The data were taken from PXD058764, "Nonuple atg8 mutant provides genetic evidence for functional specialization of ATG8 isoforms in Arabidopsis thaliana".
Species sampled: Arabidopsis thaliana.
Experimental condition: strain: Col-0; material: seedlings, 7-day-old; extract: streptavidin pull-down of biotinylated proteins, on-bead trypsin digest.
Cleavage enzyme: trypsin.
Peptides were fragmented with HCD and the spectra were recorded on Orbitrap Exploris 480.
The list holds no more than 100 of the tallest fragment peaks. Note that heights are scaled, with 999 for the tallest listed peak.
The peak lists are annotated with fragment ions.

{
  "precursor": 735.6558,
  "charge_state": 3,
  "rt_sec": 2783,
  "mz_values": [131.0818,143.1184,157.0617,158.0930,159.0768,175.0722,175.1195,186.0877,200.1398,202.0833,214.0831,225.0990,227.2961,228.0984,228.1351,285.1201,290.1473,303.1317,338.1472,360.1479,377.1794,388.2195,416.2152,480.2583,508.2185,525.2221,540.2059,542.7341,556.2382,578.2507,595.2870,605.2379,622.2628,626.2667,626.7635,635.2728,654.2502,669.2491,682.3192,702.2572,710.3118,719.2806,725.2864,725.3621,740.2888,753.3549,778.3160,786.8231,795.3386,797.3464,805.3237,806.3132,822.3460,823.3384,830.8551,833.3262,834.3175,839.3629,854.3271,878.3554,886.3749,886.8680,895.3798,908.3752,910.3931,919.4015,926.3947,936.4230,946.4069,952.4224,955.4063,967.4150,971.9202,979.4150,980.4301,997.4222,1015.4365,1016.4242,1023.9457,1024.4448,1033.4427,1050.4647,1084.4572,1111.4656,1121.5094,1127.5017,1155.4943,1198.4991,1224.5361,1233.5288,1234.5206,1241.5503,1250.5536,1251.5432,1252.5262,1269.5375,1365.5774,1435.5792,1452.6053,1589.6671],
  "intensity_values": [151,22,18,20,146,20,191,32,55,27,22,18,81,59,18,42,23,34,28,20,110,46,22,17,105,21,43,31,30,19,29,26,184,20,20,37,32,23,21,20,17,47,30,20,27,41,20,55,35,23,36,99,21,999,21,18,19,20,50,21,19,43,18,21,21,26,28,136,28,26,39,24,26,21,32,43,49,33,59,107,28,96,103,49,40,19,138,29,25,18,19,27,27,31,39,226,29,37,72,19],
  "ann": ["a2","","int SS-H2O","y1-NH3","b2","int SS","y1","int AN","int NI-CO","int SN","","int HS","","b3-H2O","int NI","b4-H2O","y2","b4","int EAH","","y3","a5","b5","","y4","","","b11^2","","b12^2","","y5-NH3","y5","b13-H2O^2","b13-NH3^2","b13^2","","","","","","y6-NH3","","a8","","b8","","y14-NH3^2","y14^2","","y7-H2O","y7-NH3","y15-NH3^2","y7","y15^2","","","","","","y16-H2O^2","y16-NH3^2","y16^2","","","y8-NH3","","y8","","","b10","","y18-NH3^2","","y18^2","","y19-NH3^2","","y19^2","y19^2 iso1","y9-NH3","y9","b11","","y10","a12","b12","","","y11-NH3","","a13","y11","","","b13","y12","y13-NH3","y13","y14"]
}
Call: ASSGIEAHSDEANISNNMSDR - 99%
Mods: none
Chemical formula: C85H137N29O38S
Precursor error: +2.5 ppm
Matched intensity: 80%
Cleavages seen: 18 of 20
Neutral mass: 2203.946 Da
Stretches of unproven order: A1-S2, S15-N16